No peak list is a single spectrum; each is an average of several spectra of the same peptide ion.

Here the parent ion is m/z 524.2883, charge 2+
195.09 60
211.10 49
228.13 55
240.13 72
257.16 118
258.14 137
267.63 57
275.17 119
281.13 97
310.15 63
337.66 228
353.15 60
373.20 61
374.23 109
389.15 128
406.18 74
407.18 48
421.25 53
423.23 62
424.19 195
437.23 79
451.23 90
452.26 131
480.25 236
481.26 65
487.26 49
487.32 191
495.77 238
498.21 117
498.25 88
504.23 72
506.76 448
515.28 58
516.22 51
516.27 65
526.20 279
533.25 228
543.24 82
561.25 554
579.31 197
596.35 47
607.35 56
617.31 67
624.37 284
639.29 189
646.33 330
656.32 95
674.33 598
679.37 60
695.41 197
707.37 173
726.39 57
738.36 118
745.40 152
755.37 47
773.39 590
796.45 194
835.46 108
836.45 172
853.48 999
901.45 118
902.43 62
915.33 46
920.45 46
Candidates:
1. GHGTAHLVQK, very high
Chemical formula: C45H74N16O13
Theoretical neutral mass: 1046.5621 Da
Labelled peaks:
195.09  b2+
228.13  internal-VQ
257.16  y2-H2O+
258.14  y2-NH3+
275.17  y2+
281.13  b6++
310.15  internal-TAH
337.66  b7++
353.15  b4+
374.23  y3+
406.18  b5-H2O+
421.25  internal-AHLV
423.23  internal-TAHL
424.19  b5+
451.23  b9++
487.26  y9-NH3++
487.32  y4+
495.77  y9++
515.28  parent-H2O++
533.25  a6+
543.24  b6-H2O+
561.25  b6+
607.35  y5-NH3+
624.37  y5+
646.33  a7+
656.32  b7-H2O+
674.33  b7+
695.41  y6+
745.40  a8+
755.37  b8-H2O+
773.39  b8+
796.45  y7+
835.46  y8-H2O+
836.45  y8-NH3+
853.48  y8+
901.45  b9+

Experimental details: Material from Zea mays was analysed. The experiment used CID for fragmentation.